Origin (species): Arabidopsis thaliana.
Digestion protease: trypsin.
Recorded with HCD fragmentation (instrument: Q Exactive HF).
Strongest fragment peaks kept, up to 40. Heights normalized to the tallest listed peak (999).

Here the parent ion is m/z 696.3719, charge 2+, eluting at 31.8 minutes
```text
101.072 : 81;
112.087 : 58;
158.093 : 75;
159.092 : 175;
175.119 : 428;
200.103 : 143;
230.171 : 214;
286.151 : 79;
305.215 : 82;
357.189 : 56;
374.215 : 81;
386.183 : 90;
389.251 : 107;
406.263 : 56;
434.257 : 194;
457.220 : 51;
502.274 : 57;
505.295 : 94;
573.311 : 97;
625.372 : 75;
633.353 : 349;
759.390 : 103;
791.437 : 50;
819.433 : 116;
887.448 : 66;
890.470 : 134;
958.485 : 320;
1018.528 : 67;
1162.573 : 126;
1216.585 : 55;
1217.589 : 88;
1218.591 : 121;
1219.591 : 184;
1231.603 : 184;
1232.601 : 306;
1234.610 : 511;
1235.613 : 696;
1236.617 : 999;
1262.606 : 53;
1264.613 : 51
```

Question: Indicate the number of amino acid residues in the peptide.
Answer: Peptide length = 9 residues.

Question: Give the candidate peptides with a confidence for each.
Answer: (tmtpro)-EAQWAQAQR
Reliability: confident, 99%

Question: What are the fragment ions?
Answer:
m/z 101.07: imm(Q)
m/z 112.09: imm(R-NH3)
m/z 158.09: y1-NH3
m/z 159.09: imm(W)
m/z 175.12: y1
m/z 286.15: y2-NH3
m/z 305.22: whole tag
m/z 357.19: y3-NH3
m/z 374.22: y3
m/z 386.18: int(AQW)
m/z 406.26: a1
m/z 434.26: b1
m/z 457.22: int(AQWA)
m/z 502.27: y4
m/z 505.30: b2
m/z 573.31: y5
m/z 633.35: b3
m/z 759.39: y6
m/z 791.44: a4
m/z 819.43: b4
m/z 887.45: y7
m/z 890.47: b5
m/z 958.49: y8
m/z 1018.53: b6

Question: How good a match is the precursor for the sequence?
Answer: With a calculated m/z of 696.3712, the error comes to +1.0 ppm.

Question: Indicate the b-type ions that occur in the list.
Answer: b1, b2, b3, b4, b5 and b6.